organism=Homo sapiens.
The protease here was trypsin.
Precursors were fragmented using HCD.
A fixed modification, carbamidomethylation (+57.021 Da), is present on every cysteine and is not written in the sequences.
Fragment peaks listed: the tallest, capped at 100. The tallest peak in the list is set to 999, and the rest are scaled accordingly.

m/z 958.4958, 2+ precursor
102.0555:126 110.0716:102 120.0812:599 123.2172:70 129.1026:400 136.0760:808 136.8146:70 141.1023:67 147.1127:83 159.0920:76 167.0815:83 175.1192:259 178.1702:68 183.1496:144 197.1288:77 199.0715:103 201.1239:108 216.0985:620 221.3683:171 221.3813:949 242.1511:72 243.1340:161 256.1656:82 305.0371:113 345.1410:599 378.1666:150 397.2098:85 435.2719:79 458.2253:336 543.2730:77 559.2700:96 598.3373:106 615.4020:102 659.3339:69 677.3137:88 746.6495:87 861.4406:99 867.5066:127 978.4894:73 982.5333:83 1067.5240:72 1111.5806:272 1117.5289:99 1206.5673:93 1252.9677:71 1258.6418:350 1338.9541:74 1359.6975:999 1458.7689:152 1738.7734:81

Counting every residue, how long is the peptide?
16 amino acid residues.

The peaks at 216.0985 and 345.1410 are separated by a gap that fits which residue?
Gap of 129.0425 observed, consistent with residue mass 129.0426 for glutamate (E).

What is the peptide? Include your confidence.
1) SQELVTFEDVAVYFIR - 0.99

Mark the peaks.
{"Imm-E": 102.0555, "Imm-F": 120.0812, "Imm-Y": 136.0760, "y1": 175.1192, "b2-NH3": 199.0715, "VT internal": 201.1239, "b2": 216.0985, "EL internal": 243.1340, "b3": 345.1410, "TFE internal": 378.1666, "y3": 435.2719, "b4": 458.2253, "y4": 598.3373, "y7": 867.5066, "y8": 982.5333, "y9": 1111.5806, "y10": 1258.6418, "y11": 1359.6975, "y12": 1458.7689}